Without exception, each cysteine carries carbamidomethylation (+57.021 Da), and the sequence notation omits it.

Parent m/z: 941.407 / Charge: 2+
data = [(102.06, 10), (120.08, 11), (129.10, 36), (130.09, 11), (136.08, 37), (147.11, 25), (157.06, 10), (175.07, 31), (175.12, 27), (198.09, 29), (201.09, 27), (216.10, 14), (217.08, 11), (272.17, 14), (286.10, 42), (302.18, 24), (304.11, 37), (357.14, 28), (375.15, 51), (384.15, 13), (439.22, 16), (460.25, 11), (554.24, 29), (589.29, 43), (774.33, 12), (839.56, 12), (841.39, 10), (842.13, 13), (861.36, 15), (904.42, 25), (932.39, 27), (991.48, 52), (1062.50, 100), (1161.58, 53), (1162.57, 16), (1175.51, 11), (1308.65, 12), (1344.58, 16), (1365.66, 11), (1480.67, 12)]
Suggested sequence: SSEAVSM[+15.9949]LEASGYDYEK
ID confidence: very strong, 99%
Other candidates: n/a
Molecular formula: C79H120N18O33S
Monoisotopic mass: 1880.7986 Da
Matched intensity: 47%
Bond coverage: 9 of 16
Protein's organism: Phaeodactylum tricornutum
Stretches of unproven order: V5-E9, G12-Y13, Y15-E16
Peaks accounted for:
* 375.15 = b4+
* 286.10 = b3-H2O+
* 136.08 = imm(Y)
* 304.11 = b3+
* 129.10 = y1-H2O+
* 175.07 = b2+
* 554.24 = y4+
* 198.09 = internal ASG-H2O
* 357.14 = b4-H2O+
* 932.39 = y8+
* 147.11 = y1+
* 439.22 = y3+
* 861.36 = y7+
* 216.10 = internal ASG
* 774.33 = y6+
* 130.09 = y1-NH3+
* 102.06 = imm(E)
* 157.06 = b2-H2O+

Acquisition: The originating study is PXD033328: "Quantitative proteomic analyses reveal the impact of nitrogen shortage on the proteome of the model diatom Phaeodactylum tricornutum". The origin of the sample is Phaeodactylum tricornutum. Recorded for this sample: strain: Pt1 CCMP2561; material: cells; time: 7 days. Digestion: trypsin. The fragmentation method was HCD, and the measurements were made on Q Exactive HF.